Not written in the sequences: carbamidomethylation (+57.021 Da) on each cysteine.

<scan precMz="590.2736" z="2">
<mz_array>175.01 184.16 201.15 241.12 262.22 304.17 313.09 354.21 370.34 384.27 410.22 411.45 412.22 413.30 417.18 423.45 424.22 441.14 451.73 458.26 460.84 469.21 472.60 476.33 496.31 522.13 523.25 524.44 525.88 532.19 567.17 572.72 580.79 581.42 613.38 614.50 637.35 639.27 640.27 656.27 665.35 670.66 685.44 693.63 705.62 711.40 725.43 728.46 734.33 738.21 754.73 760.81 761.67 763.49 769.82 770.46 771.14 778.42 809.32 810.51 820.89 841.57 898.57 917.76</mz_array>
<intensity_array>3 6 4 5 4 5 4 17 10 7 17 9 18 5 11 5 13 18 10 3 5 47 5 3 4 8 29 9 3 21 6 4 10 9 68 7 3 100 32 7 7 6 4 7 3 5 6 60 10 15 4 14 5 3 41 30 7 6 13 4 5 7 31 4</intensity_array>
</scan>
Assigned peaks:
- 613.38: y5
- 728.46: y6
- 469.21: b6-H3PO4
- 898.57: y8
- 412.22: y7-H2O(2+)
- 354.21: b5-H3PO4
- 424.22: a5
- 417.18: y3
- 581.42: precursor-H2O(2+)
- 614.50: y5 M+1
- 841.57: y7
- 665.35: b8-H3PO4
- 567.17: b6
- 184.16: b3-H3PO4
- 778.42: b9-H3PO4
- 304.17: y2
- 241.12: b4-H3PO4
- 711.40: y6-NH3
- 175.01: y1
- 763.49: b8
First choice: S(ph)GGGLDPVLER
Confidence: 99%
Chemical formula: C46H79N14O20P | Monoisotopic mass: 1178.5333 Da | Mass error: -0.5 ppm | Share of listed intensity explained: 39% | Bonds covered: 7 of 10 | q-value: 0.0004 | Precursor neutral mass: 1178.533 Da | Order taken from the database: S1-G3, P7-V8

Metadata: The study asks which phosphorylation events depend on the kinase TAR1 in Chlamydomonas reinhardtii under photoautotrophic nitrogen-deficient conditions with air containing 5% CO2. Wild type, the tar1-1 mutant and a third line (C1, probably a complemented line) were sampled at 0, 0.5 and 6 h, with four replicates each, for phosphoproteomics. Sample details: organism: Chlamydomonas reinhardtii; material: cells; medium: photoautotrophic, nitrogen-deficient, air with 5% CO2. Digestion: trypsin. The data come from LTQ Orbitrap. Fragments were measured at unit resolution, so match them within 0.5 m/z.